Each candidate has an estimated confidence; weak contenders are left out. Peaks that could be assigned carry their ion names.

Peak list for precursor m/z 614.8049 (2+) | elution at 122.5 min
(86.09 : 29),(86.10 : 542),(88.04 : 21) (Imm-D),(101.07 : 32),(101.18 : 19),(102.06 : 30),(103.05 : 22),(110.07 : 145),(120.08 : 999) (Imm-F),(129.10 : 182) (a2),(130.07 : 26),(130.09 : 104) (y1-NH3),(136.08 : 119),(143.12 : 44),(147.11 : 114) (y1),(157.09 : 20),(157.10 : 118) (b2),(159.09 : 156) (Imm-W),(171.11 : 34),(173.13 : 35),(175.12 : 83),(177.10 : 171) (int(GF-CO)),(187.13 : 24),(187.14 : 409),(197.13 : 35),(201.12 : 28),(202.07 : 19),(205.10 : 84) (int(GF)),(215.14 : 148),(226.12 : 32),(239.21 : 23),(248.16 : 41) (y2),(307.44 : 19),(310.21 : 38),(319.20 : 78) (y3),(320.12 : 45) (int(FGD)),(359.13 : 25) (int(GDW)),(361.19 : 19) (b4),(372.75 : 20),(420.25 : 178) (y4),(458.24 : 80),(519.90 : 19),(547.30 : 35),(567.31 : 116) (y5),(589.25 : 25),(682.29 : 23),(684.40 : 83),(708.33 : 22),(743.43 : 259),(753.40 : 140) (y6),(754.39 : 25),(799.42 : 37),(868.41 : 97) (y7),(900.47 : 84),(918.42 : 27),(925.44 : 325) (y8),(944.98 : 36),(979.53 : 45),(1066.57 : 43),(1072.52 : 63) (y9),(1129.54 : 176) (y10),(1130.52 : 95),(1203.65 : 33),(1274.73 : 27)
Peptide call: VGFGDWFTATK
Estimated confidence: 99%
Error: +2.3 ppm
Intensity explained: 52%
Bond coverage: 10 of 10
Source protein: Uncharacterized protein (MEDL_53974, A0A8S3U7G1)
Residues: 61-71
Neutral mass: 1227.595 Da
Stretches of unproven order: none

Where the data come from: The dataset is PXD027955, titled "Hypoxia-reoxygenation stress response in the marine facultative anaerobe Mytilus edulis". Species sampled: Mytilus edulis. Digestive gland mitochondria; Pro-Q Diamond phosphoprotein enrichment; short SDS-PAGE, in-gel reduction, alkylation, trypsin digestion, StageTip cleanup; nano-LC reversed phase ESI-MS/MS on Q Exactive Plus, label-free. Conditions of this sample: material: digestive gland mitochondria; extract: phosphoprotein enrichment; treatment: normoxic control. Proteins were subjected to digestion with trypsin.